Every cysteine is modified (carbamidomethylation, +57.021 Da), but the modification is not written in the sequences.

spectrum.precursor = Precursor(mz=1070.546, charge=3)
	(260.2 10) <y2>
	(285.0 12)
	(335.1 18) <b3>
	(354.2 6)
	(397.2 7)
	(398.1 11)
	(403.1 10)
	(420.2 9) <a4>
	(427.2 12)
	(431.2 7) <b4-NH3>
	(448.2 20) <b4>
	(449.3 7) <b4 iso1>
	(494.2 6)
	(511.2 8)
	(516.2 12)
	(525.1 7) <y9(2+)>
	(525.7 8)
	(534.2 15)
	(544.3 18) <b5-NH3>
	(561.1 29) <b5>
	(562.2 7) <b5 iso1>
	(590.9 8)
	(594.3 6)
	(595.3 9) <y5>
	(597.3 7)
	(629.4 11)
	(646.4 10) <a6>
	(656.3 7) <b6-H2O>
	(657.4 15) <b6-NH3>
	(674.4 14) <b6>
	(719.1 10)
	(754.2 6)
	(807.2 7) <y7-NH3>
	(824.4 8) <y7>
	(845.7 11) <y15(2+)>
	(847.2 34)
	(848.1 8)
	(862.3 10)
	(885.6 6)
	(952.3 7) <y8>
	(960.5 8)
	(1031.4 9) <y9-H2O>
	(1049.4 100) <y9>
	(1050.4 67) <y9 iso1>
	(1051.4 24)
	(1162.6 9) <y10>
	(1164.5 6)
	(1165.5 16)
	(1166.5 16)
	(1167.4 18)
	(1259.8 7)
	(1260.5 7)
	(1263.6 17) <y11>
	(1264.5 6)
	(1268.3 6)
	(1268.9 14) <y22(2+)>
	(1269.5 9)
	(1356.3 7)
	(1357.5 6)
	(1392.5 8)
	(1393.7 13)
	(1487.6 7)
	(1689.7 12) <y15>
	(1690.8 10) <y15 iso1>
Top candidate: YNGIIIPCFEGQQPSLETLPQQTATYLK
ID confidence: high, 98%
Share of listed intensity explained: 55%; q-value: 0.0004; Protein match: Probable cytosol aminopeptidase (pepA, D6GTC0); Position in protein: 14-41; Species: Filifactor alocis; Measured neutral mass: 3208.616 Da; Order taken from the database: Y1-G3, P7-Q13, P14-E17, Q22-T23, A24-Y26, L27-K28

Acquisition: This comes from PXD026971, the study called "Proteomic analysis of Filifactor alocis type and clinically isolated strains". The sample material stems from Filifactor alocis. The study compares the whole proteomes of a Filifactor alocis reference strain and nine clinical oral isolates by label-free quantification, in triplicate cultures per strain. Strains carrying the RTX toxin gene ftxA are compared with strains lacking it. For digestion, trypsin was used. Precursors were fragmented using HCD; instrument: Orbitrap Fusion. Fragment tolerance: 0.5 m/z.